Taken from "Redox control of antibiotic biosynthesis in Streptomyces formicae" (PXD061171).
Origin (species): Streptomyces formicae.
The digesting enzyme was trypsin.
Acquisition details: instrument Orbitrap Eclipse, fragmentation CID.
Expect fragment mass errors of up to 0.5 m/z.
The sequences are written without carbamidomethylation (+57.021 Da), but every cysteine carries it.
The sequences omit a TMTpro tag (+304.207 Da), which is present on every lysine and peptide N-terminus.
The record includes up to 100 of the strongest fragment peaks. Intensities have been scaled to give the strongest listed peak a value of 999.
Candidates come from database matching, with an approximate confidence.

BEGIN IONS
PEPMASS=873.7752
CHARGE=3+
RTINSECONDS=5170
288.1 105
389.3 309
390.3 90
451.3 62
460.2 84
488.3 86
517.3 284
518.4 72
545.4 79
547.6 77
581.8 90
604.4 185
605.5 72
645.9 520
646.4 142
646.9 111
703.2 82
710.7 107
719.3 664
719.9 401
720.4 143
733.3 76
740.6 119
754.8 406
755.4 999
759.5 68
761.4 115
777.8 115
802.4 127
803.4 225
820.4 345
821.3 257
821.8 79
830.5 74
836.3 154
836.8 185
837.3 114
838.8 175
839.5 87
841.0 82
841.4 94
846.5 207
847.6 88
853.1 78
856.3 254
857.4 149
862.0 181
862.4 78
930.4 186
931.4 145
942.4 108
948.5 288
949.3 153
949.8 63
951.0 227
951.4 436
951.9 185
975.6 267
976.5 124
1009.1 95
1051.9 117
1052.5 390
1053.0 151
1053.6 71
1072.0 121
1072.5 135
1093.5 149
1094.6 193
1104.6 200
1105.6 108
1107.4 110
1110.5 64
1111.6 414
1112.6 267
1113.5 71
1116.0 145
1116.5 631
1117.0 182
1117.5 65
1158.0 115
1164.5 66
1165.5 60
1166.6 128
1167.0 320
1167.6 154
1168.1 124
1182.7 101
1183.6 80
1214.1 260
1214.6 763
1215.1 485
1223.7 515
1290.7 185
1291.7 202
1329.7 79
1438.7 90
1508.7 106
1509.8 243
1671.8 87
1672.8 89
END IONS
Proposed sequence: VIDTLEEGEFAYQTDSGATIR
Est. probability: 99%
PTMs: only the fixed ones
Theoretical neutral mass: 2618.3036 Da
Precursor error: +0.1 ppm
Intensity explained: 46%
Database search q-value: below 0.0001
Source protein: 5-oxoprolinase (KY5_1131c, A0A291Q354)
Location: 932-952
Neutral mass: 2618.304 Da
Matched peaks: 288.1 = y2 +IR, 389.3 = y3 +T, 460.2 = y4 +A, 517.3 = y5 +G, 604.4 = y6 +S, 719.3 = y7 +D, 820.4 = y8 +T, 948.5 = y9 +Q, 1111.6 = y10 +Y, 1182.7 = y11 +A, 1329.7 = y12 +F, 733.3 = b4, 846.5 = b5 +L, 975.6 = b6 +E, 1104.6 = b7 +E, 1290.7 = b9 +GE, 645.9 = b9²⁺, 1508.7 = b11 +FA, 754.8 = b11²⁺, 1671.8 = b12 +Y, 836.3 = b12²⁺, 951.4 = b14²⁺ +QT, 1116.5 = b18²⁺, 1167.0 = b19²⁺ +T, 802.4 = y8-H2O, 803.4 = y8-NH3, 930.4 = y9-H2O, 1093.5 = y10-H2O, 1164.5 = y11-H2O, 1214.1 = b20-H2O²⁺, 1051.9 = y19²⁺ or b16²⁺, 390.3 = y3 iso1, 518.4 = y5 iso1, 605.5 = y6 iso1, 847.6 = b5 iso1, 949.3 = y9 iso1, 976.5 = b6 iso1, 1105.6 = b7 iso1, 1112.6 = y10 iso1, 1183.6 = y11 iso1, 1672.8 = b12 iso1